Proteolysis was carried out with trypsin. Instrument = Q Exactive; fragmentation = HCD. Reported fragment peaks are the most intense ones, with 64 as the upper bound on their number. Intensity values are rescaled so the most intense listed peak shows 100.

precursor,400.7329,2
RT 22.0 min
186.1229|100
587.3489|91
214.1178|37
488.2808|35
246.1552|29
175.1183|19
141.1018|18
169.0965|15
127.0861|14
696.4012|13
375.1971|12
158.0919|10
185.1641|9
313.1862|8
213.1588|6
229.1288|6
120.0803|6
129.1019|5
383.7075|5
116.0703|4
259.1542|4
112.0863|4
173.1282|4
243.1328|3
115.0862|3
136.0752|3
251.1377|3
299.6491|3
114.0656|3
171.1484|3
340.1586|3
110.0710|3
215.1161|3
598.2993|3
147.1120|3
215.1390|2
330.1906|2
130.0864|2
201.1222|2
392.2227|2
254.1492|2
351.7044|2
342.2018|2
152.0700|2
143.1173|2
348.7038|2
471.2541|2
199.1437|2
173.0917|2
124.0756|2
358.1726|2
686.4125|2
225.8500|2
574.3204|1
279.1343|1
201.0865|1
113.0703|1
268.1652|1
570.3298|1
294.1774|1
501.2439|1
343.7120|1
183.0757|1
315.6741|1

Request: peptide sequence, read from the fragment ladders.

Precursor record: m/z 400.7329 | charge 2+ | neutral mass 799.451 Da.

Start at 19.018 (water plus a proton) and follow the y series from the C-terminus:
y1 175.1183: +156.1005 = R
y2 246.1552: +71.0369 = A
y3 375.1971: +129.0419 = E
y4 488.2808: +113.0837 = L/I
y5 587.3489: +99.0681 = V
y6 686.4125: +99.0636 = V
Step from the final y ion to the whole peptide (MH+): 114.05 = N

b series (read from the N-terminus; start 1.007, a proton):
b2 214.1178: +213.1105 = a gap that may be G + R, or N + V (this step gives no order)
b3 313.1862: +99.0684 = V

The peptide that matches is NVVLEAR, with a calculated mass of 799.455 Da. The mass differences alone cannot distinguish L from I.

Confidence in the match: 0.99
Assignments: 112.0863: Imm-R-17, 158.0919: y1-17, 171.1484: int VV-28, 173.0917: int EA-28, 175.1183: y1, 183.0757: int EA-18, 185.1641: int VL-28, 186.1229: a2, 199.1437: int VV, 201.0865: int EA, 213.1588: int VL, 214.1178: b2, 215.1390: int LE-28, 229.1288: y2-17, 243.1328: int LE, 246.1552: y2, 294.1774: y5^2+, 313.1862: b3, 342.2018: int VLE, 343.7120: y6^2+, 358.1726: y3-17, 375.1971: y3, 392.2227: p-17^2+, 471.2541: y4-17, 488.2808: y4, 587.3489: y5, 686.4125: y6